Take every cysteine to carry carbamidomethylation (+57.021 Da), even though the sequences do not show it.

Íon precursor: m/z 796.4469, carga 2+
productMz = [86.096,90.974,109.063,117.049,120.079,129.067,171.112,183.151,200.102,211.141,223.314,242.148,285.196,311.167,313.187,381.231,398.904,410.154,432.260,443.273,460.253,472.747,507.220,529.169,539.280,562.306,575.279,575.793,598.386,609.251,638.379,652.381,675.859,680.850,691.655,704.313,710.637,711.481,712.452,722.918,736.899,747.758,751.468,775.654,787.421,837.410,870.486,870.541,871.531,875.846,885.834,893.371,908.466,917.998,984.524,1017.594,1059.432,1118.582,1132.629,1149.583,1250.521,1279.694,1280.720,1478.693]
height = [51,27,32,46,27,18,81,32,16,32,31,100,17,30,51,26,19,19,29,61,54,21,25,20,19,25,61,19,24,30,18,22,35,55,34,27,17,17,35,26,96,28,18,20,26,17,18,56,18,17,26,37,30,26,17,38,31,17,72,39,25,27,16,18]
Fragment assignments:
b3+ 242.148
b2+ 171.112
y10+ 1132.629
b6+ 575.279
y8+ 870.541
b5+ 460.253
L/I immonium 86.096
b4+ 313.187
b11+ 1149.583
y9+ 1017.594
y12++ 675.859
a5+ 432.260
F immonium 120.079
y11+ 1279.694
int. GAA 200.102
Putative peptide: IGAAFDFGTLRPILT
Match confidence: high
PTMs: none | Molecular formula: C75H118N18O20 | Intensity explained: 36% | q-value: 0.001 | Measured neutral mass: 1590.879 Da | Cleavage: one end was not made by the enzyme

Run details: The specimen is from Haloferax mediterranei ATCC 33500. Recorded for this sample: strain: R-4 (ATCC 33500); material: membrane fraction (detergent micelles); genotype: wild type; treatment: anaerobic with 50 mM nitrate (denitrifying); time: 6 days anaerobic incubation; medium: 20% salt water with 0.5% yeast extract; extract: Triton X-100 solubilised membrane proteins; method: reversed-phase peptide LC, positive ESI QTOF, Auto MS/MS. Protein digestion was performed with trypsin. The method of fragmentation was CID.